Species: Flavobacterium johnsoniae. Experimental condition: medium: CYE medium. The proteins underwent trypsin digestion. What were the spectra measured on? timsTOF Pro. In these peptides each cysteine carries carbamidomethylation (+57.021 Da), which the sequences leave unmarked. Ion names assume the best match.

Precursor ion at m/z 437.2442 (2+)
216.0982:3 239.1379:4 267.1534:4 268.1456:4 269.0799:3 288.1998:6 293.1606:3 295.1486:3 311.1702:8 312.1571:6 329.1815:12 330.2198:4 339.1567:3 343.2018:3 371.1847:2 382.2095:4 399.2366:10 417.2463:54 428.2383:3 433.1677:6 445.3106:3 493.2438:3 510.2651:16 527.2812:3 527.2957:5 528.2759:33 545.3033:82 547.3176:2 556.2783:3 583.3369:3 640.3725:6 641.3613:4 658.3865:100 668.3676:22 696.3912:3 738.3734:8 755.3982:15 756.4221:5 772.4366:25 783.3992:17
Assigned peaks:
658.3865  y5
545.3033  y4
417.2463  y3
528.2759  y4-NH3
772.4366  y6
755.3982  y6-NH3
329.1815  b3
399.2366  y3-H2O
311.1702  b3-H2O
312.1571  b3-NH3
288.1998  y2
640.3725  y5-H2O
527.2957  y4-H2O
641.3613  y5-NH3
216.0982  b2
428.2383  precursor-H2O^2+
Peptide call: TNLQELR
Probability correct: 0.99
Mods: none
Calculated monoisotopic mass: 872.4716 Da
Precursor mass error: +2.6 ppm
Explained intensity: 74%
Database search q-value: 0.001
Termini: one end was not made by the enzyme
Residues whose order the peaks leave open: L6-R7